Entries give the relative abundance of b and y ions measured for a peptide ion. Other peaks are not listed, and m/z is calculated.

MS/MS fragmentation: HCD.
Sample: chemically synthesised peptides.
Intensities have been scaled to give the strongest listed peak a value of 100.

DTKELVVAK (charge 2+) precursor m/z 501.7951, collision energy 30
  444.282 / 100 y8(2+)
  658.413 / 55 y6
  393.758 / 47 y7(2+)
  218.150 / 39 y2
  147.113 / 31 y1
  786.508 / 20 y7
  529.371 / 19 y5
  317.218 / 18 y3
  686.372 / 17 b6
  217.082 / 11 b2
  416.287 / 10 y4
  474.219 / 10 b4
  587.304 / 9 b5
  785.440 / 9 b7
  856.477 / 5 b8
  345.177 / 3 b3
  343.690 / 1 b6(2+)

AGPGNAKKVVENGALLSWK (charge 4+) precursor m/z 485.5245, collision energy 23
  604.344 / 100 y17(3+)
  623.351 / 54 y18(3+)
  533.308 / 50 y4
  420.224 / 35 y3
  647.349 / 35 b14(2+)
  646.392 / 31 y5
  611.831 / 27 b13(2+)
  129.066 / 15 b2
  583.320 / 15 b12(2+)
  703.891 / 15 b15(2+)
  323.700 / 12 y5(2+)
  147.113 / 8 y1
  267.158 / 8 y4(2+)
  408.223 / 8 b13(3+)
  431.902 / 8 b14(3+)
  333.192 / 4 y2
  571.993 / 4 y16(3+)

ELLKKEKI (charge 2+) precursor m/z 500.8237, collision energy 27
  435.276 / 100 b7(2+)
  758.513 / 52 y6
  645.429 / 40 y5
  243.134 / 39 b2
  436.302 / 29 y7(2+)
  379.760 / 22 y6(2+)
  517.334 / 21 y4
  260.197 / 17 y2
  741.451 / 12 b6
  869.545 / 12 b7
  389.239 / 8 y3
  132.102 / 7 y1
  323.218 / 6 y5(2+)
  356.218 / 5 b3
  612.408 / 4 b5

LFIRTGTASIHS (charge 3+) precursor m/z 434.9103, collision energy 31
  521.786 / 100 y10(2+)
  595.320 / 89 y11(2+)
  243.109 / 80 y2
  947.531 / 40 b9
  261.160 / 15 b2
  465.244 / 11 y9(2+)
  443.225 / 8 y4
  514.262 / 6 y5
  356.193 / 5 y3
  106.050 / 2 y1
  789.462 / 2 b7
  474.269 / 1 b9(2+)
  615.310 / 1 y6
  672.331 / 1 y7

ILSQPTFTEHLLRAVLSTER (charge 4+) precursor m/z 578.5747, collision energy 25
  624.011 / 100 y16(3+)
  935.513 / 77 y16(2+)
  695.708 / 54 y18(3+)
  227.175 / 34 b2
  733.402 / 19 y19(3+)
  836.462 / 8 y14(2+)
  762.928 / 6 y13(2+)
  886.986 / 4 y15(2+)
  314.207 / 3 b3
  647.883 / 3 y11(2+)
  666.697 / 3 y17(3+)
  175.119 / 2 y1
  557.977 / 2 y14(3+)
  591.660 / 2 y15(3+)
  605.325 / 2 y5
  442.266 / 1 b4
  1423.802 / 1 y12

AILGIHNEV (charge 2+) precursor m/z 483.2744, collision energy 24
  781.420 / 100 y7
  185.128 / 46 b2
  668.336 / 43 y6
  391.214 / 29 y7(2+)
  498.231 / 9 y4
  298.213 / 7 b3
  848.462 / 6 b8
  611.315 / 5 y5
  118.086 / 4 y1
  447.756 / 4 y8(2+)
  355.234 / 3 b4
  424.735 / 3 b8(2+)
  894.504 / 2 y8
  361.172 / 1 y3
  719.420 / 1 b7

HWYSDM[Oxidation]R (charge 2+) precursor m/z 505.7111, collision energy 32
  324.146 / 100 b2
  322.154 / 79 y2
  687.277 / 69 y5
  873.356 / 52 y6
  689.268 / 40 b5
  524.213 / 14 y4
  175.119 / 9 y1
  487.209 / 7 b3
  437.181 / 5 y3

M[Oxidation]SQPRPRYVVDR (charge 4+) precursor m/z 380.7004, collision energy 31
  386.556 / 100 y9(3+)
  458.253 / 67 y11(3+)
  175.119 / 46 y1
  452.754 / 39 y7(2+)
  389.214 / 23 y3
  290.146 / 21 y2
  429.242 / 18 y10(3+)
  488.283 / 8 y4
  651.346 / 8 y5
  354.205 / 4 y8(3+)
  579.331 / 3 y9(2+)
  195.111 / 2 y3(2+)
  404.227 / 2 y6(2+)
  326.177 / 1 y5(2+)

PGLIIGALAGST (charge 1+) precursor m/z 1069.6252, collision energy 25
  806.513 / 100 b9
  735.476 / 94 b8
  622.392 / 83 b7
  494.334 / 49 b5
  950.567 / 48 b11
  381.250 / 44 b4
  863.535 / 35 b10
  689.383 / 30 y8
  551.355 / 18 b6
  576.299 / 15 y7
  268.166 / 12 b3
  802.467 / 5 y9
  155.081 / 2 b2
  335.156 / 2 y4
  448.240 / 2 y5
  915.551 / 2 y10
  519.277 / 1 y6

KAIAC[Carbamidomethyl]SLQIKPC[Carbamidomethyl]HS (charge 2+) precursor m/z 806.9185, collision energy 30
  500.192 / 100 y4
  754.397 / 54 b13(2+)
  243.109 / 33 y2
  628.287 / 28 y5
  985.550 / 24 b9
  707.352 / 19 y12(2+)
  742.871 / 19 y13(2+)
  1113.645 / 17 b10
  313.223 / 15 b3
  872.466 / 15 b8
  384.261 / 13 b4
  403.139 / 13 y3
  744.407 / 13 b7
  1300.614 / 13 y11
  982.514 / 11 y8
  1069.546 / 11 y9
  1229.577 / 11 y10
  200.139 / 7 b2
  544.291 / 7 b5

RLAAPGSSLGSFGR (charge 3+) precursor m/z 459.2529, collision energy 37
  523.262 / 100 y5
  412.267 / 62 b4
  566.341 / 27 b6
  740.405 / 23 b8
  636.346 / 19 y6
  466.241 / 16 y4
  175.119 / 15 y1
  723.378 / 13 y7
  653.373 / 10 b7
  341.230 / 8 b3
  379.209 / 8 y3
  232.140 / 6 y2
  255.163 / 3 b5(2+)
  867.432 / 3 y9
  283.674 / 2 b6(2+)
  810.410 / 2 y8
  509.319 / 1 b5

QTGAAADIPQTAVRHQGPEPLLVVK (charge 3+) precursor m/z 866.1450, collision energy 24
  935.039 / 100 y17(2+)
  1084.613 / 36 y20(2+)
  1049.094 / 32 y19(2+)
  1184.161 / 32 y23(2+)
  991.581 / 29 y18(2+)
  1120.131 / 29 y21(2+)
  230.114 / 14 b2
  358.172 / 11 b4
  728.357 / 11 b8
  429.209 / 7 b5
  1155.650 / 7 y22(2+)
  147.113 / 4 y1
  615.273 / 4 b7
  886.513 / 4 y16(2+)
  951.587 / 4 y9
  1176.127 / 4 b23(2+)

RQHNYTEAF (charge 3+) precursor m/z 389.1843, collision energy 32
  166.086 / 100 y1
  268.638 / 96 b4(2+)
  422.226 / 55 b3
  536.269 / 54 b4
  350.170 / 37 b5(2+)
  699.332 / 15 b5
  400.694 / 11 b6(2+)
  465.215 / 11 b7(2+)
  285.167 / 9 b2
  211.617 / 8 b3(2+)
  237.123 / 8 y2
  929.422 / 5 b7
  800.380 / 4 b6